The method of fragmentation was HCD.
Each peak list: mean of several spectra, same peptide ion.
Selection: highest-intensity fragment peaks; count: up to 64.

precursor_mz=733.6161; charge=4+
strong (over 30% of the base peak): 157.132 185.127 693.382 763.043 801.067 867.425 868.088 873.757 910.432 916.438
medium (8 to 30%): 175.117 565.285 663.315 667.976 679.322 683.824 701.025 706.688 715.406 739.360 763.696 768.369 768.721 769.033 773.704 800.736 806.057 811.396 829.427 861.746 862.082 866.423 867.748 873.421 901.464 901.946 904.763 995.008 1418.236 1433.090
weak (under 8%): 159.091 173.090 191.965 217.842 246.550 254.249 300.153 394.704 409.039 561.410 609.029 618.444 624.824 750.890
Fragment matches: 175.117 y1, 715.406 y6, 829.427 y7, 565.285 y9 2+, 693.382 y11 2+, 750.890 y12 2+, 901.464 y14 2+, 768.369 y18 3+, 806.057 y19 3+, 873.421 y20 3+, 916.438 y21 3+, 185.127 b2, 901.946 b14 2+, 157.132 a2, 300.153 int(LAD), 159.091 imm. W
Match: ALEW[+15.9949]LADIW[+15.9949]WDDKKHYNPSLKDR
Confidence: fair
Also possible: ALEW[+15.9949]LADIWW[+15.9949]DDKKHYNPSLKDR (speculative); ALEWLADIW[+15.9949]W[+15.9949]DDKKHYNPSLKDR (speculative)
Same sequence; the site is what is uncertain.